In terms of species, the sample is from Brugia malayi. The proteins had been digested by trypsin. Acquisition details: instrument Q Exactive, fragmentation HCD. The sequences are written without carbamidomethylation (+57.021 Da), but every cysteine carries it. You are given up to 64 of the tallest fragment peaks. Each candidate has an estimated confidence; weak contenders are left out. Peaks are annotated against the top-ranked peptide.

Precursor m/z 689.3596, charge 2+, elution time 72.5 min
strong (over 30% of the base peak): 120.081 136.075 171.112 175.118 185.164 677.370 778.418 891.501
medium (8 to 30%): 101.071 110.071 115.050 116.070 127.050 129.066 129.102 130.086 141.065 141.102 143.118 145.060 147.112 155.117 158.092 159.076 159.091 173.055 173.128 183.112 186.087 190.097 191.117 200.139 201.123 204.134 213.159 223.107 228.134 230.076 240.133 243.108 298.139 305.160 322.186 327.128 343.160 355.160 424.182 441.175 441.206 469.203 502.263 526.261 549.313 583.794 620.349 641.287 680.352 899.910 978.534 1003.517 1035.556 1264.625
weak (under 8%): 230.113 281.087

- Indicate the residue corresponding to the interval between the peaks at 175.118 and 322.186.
  The match is phenylalanine (F): gap 147.068, residue mass 147.068.

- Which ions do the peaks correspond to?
  175.118 → y1
322.186 → y2
549.313 → y4
620.349 → y5
677.370 → y6
778.418 → y7
891.501 → y8
978.534 → y9
1035.556 → y10
1264.625 → y13
171.112 → b2
228.134 → b3
343.160 → b4
158.092 → y1-NH3
305.160 → y2-NH3
469.203 → b6-H2O
143.118 → a2
200.139 → a3
680.352 → prec-H2O^2+
101.071 → internal GA-CO
115.050 → internal GG
127.050 → internal GS-H2O
129.066 → internal GA
141.065 → internal TG-H2O
145.060 → internal GS
159.076 → internal TG
173.055 → internal GD
173.128 → internal SL-CO
183.112 → internal SL-H2O
186.087 → internal AN
201.123 → internal SL
230.076 → internal GGD
230.113 → internal TGA
243.108 → internal GAN
120.081 → immonium F

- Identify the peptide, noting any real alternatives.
  1. IGGDGSLTGANLFR: 99%